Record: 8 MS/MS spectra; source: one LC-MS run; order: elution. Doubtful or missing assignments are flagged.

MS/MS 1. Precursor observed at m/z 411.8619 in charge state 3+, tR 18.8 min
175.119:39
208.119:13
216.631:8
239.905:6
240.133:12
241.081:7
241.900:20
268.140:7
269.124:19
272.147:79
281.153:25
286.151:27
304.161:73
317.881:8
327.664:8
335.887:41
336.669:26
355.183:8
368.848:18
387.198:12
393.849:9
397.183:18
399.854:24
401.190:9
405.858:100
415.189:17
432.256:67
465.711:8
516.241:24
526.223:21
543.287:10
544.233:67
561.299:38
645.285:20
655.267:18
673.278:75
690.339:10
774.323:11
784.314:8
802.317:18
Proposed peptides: {"EREEEEKER": "98%"}
Mods: none
Molecular formula: C48H80N16O22
Precursor mass error: +0.5 ppm
Observed mass: 1232.564 Da
Interpreted peaks: 175.119 -> y1 | 208.119 -> y3-NH3(2+) | 216.631 -> y3(2+) | 268.140 -> b2-H2O | 269.124 -> b2-NH3 | 272.147 -> y4-H2O(2+) | 281.153 -> y4(2+) | 286.151 -> b2 | 304.161 -> y2 | 336.669 -> y5-H2O(2+) | 368.848 -> y8(3+) | 387.198 -> a3 | 397.183 -> b3-H2O | 401.190 -> y6-H2O(2+) | 405.858 -> parent-H2O(3+) | 415.189 -> b3 | 432.256 -> y3 | 465.711 -> b7(2+) | 516.241 -> a4 | 526.223 -> b4-H2O | 543.287 -> y4-H2O | 544.233 -> b4 | 561.299 -> y4 | 645.285 -> a5 | 655.267 -> b5-H2O | 673.278 -> b5 | 690.339 -> y5 | 774.323 -> a6 | 784.314 -> b6-H2O | 802.317 -> b6

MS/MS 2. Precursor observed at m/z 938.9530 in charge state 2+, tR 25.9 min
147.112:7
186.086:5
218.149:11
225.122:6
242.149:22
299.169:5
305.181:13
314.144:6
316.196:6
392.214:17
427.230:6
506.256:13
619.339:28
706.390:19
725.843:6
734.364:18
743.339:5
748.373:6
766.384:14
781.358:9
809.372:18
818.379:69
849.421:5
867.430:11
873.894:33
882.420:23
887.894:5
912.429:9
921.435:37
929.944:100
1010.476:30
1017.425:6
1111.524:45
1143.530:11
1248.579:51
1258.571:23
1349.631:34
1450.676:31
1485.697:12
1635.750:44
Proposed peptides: {"IQGQTTHTFEDLNSSAK": "99%"}
Mods: none
Molecular formula: C79H125N23O30
Precursor mass error: -2.6 ppm
Observed mass: 1875.891 Da
Interpreted peaks: 147.112 -> y1 | 186.086 -> QG internal | 218.149 -> y2 | 225.122 -> b2-NH3 | 242.149 -> b2 | 299.169 -> b3 | 305.181 -> y3 | 314.144 -> QGQ internal | 392.214 -> y4 | 427.230 -> b4 | 506.256 -> y5 | 619.339 -> y6 | 725.843 -> y13(2+) | 734.364 -> y7 | 743.339 -> b13(2+) | 748.373 -> b7-H2O | 766.384 -> b7 | 781.358 -> y14-NH3(2+) | 809.372 -> y15-H2O(2+) | 818.379 -> y15(2+) | 849.421 -> b8-H2O | 867.430 -> b8 | 873.894 -> y16-NH3(2+) | 882.420 -> y16(2+) | 929.944 -> parent-H2O(2+) | 1010.476 -> y9 | 1111.524 -> y10 | 1143.530 -> b10 | 1248.579 -> y11 | 1258.571 -> b11 | 1349.631 -> y12 | 1450.676 -> y13 | 1485.697 -> b13 | 1635.750 -> y15

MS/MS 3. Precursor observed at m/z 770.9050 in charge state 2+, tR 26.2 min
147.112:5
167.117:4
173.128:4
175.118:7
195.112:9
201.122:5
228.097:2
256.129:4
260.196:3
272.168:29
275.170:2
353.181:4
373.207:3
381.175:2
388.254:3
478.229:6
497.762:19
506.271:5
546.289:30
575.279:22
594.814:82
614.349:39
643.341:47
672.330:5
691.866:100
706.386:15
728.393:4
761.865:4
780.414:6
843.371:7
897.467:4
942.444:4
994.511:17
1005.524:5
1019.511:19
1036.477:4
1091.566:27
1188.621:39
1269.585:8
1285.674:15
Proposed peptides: no peptide assigned
Observed mass: 1539.795 Da

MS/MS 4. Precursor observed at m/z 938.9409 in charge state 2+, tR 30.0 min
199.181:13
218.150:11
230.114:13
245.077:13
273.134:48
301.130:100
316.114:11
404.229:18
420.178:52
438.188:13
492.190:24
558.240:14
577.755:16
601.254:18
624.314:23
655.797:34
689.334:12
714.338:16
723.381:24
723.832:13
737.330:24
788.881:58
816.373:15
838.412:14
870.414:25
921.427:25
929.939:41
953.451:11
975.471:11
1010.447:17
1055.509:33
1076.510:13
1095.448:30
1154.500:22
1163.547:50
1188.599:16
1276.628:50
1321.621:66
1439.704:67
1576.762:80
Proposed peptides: {"HYHYISTHDVGYWAK": "99%"}
Mods: none
Molecular formula: C89H117N23O23
Precursor mass error: -1.1 ppm
Observed mass: 1875.867 Da
Interpreted peaks: 218.150 -> y2 | 273.134 -> a2 | 301.130 -> b2 | 404.229 -> y3 | 420.178 -> b3-H2O | 438.188 -> b3 | 577.755 -> b9(2+) | 601.254 -> b4 | 624.314 -> y5 | 655.797 -> b11(2+) | 714.338 -> b5 | 723.381 -> y6 | 737.330 -> b12(2+) | 788.881 -> y13(2+) | 838.412 -> y7 | 870.414 -> y14(2+) | 929.939 -> parent-H2O(2+) | 975.471 -> y8 | 1076.510 -> y9 | 1154.500 -> b9 | 1163.547 -> y10 | 1276.628 -> y11 | 1439.704 -> y12 | 1576.762 -> y13

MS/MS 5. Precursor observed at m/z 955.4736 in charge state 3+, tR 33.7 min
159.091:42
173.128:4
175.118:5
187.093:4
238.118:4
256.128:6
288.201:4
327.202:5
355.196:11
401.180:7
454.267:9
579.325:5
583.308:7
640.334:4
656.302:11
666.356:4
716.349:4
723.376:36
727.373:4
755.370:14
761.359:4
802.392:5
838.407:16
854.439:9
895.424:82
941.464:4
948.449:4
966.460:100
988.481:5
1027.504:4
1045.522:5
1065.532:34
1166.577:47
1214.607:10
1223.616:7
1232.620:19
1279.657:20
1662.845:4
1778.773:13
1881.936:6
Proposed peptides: not identified
Observed mass: 2863.399 Da

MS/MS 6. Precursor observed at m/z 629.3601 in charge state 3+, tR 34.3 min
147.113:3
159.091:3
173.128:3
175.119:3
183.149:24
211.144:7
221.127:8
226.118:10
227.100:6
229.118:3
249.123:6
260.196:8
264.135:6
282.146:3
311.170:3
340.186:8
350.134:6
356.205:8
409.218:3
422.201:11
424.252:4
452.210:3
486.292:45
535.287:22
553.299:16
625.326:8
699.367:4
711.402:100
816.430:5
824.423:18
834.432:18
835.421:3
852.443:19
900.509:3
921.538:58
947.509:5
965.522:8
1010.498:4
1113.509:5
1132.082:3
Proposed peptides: {"EPVNLPTTIPIPQPELK": "99%"}
Mods: none
Molecular formula: C87H144N20O26
Precursor mass error: +1.3 ppm
Observed mass: 1885.058 Da
Interpreted peaks: 147.113 -> y1 | 183.149 -> LP-CO internal | 211.144 -> LP internal | 226.118 -> PQ internal | 227.100 -> b2 | 260.196 -> y2 | 311.170 -> PVN internal | 340.186 -> PEL internal | 356.205 -> y6(2+) | 422.201 -> b4-H2O | 424.252 -> PVNL internal | 452.210 -> PQPE internal | 486.292 -> y4 | 535.287 -> b5-H2O | 553.299 -> b5 | 711.402 -> y6 | 834.432 -> b8-H2O | 835.421 -> b8-NH3 | 852.443 -> b8 | 921.538 -> y8 | 947.509 -> b9-H2O | 965.522 -> b9

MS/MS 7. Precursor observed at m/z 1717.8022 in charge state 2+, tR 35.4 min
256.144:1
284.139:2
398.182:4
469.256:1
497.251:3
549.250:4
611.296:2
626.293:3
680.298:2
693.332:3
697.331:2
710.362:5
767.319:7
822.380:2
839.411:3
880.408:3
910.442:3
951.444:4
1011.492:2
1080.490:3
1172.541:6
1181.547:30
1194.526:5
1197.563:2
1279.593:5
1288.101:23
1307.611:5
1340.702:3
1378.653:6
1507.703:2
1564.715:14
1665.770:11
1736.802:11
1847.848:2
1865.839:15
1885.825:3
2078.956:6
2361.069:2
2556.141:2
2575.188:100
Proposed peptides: not identified
Observed mass: 3433.590 Da

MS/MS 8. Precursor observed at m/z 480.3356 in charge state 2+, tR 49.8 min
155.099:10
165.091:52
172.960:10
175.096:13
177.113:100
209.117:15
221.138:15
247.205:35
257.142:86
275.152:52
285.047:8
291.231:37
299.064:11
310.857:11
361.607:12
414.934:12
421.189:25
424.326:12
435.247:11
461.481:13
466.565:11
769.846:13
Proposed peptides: unassigned
Observed mass: 958.657 Da

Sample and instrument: The specimen is from Arabidopsis thaliana. Proteolytic enzyme: trypsin.